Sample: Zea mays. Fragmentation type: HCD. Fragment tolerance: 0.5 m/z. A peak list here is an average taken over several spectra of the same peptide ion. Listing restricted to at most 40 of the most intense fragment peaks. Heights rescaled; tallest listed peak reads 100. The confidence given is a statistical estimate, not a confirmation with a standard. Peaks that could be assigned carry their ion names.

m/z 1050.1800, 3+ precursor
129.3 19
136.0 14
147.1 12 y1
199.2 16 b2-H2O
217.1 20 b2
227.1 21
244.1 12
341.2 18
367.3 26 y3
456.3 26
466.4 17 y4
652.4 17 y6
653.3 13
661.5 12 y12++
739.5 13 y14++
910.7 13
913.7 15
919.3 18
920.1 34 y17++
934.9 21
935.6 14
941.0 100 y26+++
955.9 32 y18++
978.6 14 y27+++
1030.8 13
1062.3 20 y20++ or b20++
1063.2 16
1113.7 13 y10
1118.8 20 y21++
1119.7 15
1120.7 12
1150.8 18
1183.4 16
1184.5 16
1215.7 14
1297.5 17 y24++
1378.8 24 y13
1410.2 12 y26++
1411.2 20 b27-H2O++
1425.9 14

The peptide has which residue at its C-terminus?
Lysine, written K.

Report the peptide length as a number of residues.
Number of residues: 29.

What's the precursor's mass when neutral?
Subtract 1.00728 from the m/z and multiply the result by 3: 3147.518 Da.

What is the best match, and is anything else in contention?
  TDLPENDQLNVAFVDVGHASM(ox)QVSVVGYK, 99%

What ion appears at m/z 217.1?
The peak at m/z 217.1 belongs to b2, i.e. the first 2 residues (TD), charge 1+.

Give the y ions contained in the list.
y1, y3, y4, y6, y10, y12, y13, y14, y17, y18, y21, y24, y26 and y27.

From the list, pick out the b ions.
b2.

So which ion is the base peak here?
The peak at m/z 941.0 is the ion y26+++, which here means the last 26 residues (PENDQLNVAFVDVGHASMQVSVVGYK), charge 3+.